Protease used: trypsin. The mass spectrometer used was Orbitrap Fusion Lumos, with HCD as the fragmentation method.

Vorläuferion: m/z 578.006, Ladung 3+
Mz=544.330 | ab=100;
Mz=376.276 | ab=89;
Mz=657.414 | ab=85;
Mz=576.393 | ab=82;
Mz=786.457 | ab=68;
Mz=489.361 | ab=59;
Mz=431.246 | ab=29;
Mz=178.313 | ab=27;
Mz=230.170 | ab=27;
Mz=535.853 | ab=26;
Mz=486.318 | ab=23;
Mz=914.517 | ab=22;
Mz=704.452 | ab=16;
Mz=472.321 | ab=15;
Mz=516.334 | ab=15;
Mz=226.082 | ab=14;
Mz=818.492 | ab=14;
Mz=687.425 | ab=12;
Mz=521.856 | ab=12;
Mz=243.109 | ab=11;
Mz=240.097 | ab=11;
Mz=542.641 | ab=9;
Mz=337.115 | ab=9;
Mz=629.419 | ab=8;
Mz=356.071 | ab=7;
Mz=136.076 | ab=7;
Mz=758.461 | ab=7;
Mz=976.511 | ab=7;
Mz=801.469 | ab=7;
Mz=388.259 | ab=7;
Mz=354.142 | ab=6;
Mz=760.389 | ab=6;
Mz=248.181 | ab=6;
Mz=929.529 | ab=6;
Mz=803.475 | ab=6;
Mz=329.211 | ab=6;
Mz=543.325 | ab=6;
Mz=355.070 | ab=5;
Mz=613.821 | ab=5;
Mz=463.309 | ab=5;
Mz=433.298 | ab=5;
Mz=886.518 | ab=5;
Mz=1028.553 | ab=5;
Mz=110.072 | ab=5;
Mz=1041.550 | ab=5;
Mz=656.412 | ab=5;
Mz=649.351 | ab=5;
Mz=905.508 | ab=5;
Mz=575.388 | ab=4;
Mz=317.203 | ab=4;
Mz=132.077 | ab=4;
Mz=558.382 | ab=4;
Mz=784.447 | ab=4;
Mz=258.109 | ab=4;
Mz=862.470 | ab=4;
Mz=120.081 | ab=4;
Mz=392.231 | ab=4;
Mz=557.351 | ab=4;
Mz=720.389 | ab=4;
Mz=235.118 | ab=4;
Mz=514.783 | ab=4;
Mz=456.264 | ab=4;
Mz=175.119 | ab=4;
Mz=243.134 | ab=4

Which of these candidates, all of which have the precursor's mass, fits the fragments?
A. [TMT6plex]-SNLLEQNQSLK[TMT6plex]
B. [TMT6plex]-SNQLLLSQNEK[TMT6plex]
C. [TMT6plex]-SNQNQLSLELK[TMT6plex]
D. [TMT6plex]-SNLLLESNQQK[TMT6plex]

A; [TMT6plex]-SNLLEQNQSLK[TMT6plex]. Matched ions (b and y): 12 for A, 3 for B, 4 for C and 5 for D.

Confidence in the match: 0.99
Fragment annotation: 230.170: tag ion; 240.097: int EQ-H2O; 243.109: int QN; 243.134: int LE; 258.109: int EQ; 317.203: b(1)+; 376.276: y(1)+; 431.246: b(2)+; 489.361: y(2)+; 516.334: a(3)+; 544.330: b(3)+; 558.382: y(3)-H2O+; 576.393: y(3)+; 629.419: a(4)+; 657.414: b(4)+; 687.425: y(4)-NH3+; 704.452: y(4)+; 758.461: a(5)+; 786.457: b(5)+; 801.469: y(5)-NH3+; 818.492: y(5)+; 886.518: a(6)+; 914.517: b(6)+; 929.529: y(6)-NH3+; 1028.553: b(7)+